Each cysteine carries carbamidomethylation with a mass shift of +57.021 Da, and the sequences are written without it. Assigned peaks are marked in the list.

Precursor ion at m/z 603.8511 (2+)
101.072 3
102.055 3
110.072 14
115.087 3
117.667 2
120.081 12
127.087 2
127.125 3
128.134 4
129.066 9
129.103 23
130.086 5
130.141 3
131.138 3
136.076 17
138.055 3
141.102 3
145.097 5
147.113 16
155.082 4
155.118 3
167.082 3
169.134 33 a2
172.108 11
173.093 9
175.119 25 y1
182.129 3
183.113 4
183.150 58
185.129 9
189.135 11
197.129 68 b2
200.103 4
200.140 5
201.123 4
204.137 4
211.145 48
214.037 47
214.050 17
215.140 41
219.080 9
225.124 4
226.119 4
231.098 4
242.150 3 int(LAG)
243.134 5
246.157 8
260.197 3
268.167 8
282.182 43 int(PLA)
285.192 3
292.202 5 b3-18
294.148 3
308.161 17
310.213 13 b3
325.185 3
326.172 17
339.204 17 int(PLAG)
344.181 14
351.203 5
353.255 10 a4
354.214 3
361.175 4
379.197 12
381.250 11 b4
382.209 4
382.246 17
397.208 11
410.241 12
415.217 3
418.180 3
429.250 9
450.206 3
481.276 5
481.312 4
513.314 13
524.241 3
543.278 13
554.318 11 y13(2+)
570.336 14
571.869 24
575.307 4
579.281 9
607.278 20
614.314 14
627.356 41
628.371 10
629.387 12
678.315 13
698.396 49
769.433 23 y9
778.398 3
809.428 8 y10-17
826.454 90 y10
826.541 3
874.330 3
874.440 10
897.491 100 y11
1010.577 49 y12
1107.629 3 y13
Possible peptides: {"VPLAGVAGGPGVGR": "85%", "VPLAGAVGGPGVGR": "5%"}
Two adjacent residues could be the other way round.
PTMs: none; Explained intensity: 37%; Protein: Small nuclear ribonucleoprotein-associated protein (snrpb, Q9I9E5); Position in protein: 95-108

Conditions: Experimental condition: material: SDS-PAGE gel band of immunoprecipitate; treatment: immunoprecipitation with monoclonal antibody; extract: antibody pull-down, in-gel digest. Digestion was done with trypsin. Fragmentation used: HCD.